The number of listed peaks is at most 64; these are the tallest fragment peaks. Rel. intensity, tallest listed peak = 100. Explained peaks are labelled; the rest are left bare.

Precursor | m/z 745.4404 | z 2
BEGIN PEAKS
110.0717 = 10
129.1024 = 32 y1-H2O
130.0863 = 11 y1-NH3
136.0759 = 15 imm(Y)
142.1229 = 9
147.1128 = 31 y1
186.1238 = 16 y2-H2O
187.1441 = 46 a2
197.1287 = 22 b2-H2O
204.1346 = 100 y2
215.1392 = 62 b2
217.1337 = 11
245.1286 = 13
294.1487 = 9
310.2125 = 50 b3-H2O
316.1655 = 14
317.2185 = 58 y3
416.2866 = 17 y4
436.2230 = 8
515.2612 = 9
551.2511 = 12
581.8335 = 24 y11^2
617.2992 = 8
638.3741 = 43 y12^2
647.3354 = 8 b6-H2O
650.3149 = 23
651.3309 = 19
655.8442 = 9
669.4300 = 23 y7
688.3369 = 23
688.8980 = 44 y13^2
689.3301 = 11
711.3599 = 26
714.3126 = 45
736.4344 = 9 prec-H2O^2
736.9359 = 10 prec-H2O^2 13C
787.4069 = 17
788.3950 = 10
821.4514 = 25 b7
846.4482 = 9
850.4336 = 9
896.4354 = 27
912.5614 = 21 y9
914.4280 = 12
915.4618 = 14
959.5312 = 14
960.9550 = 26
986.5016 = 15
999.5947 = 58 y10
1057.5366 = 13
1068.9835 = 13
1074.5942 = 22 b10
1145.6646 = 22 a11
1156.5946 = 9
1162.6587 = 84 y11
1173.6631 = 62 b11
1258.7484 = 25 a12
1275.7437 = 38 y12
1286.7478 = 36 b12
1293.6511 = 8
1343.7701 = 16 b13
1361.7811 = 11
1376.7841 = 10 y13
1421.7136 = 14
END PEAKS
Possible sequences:
1) ITIYSSRPGVVIGK, probability 0.99
Elemental formula: C68H116N18O19
Theoretical neutral mass: 1488.8664 Da
Error: -0.1 ppm
Explained intensity: 68%
Cleavages seen: 10 of 13
Order not shown by the fragments: S6-R7, P8-V10
Likely also present: STPFAAQVAAENAGR [z=2] - y6 617.2992, y7 688.3369, y8 787.4069, y9 915.4618, y10 986.5016, y11 1057.5366

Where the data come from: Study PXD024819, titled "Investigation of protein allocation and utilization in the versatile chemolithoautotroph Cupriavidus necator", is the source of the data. The sample derives from Cupriavidus necator H16. Experimental condition: strain: H16 (DSM 428); genome: GCA_000009285.2; material: whole cells; setting: chemostat steady state; medium: minimal medium, ammonium limitation (fructose carbon source); dilution rate: 0.25 per hour. enzyme=trypsin. These are HCD spectra acquired on Q Exactive HF.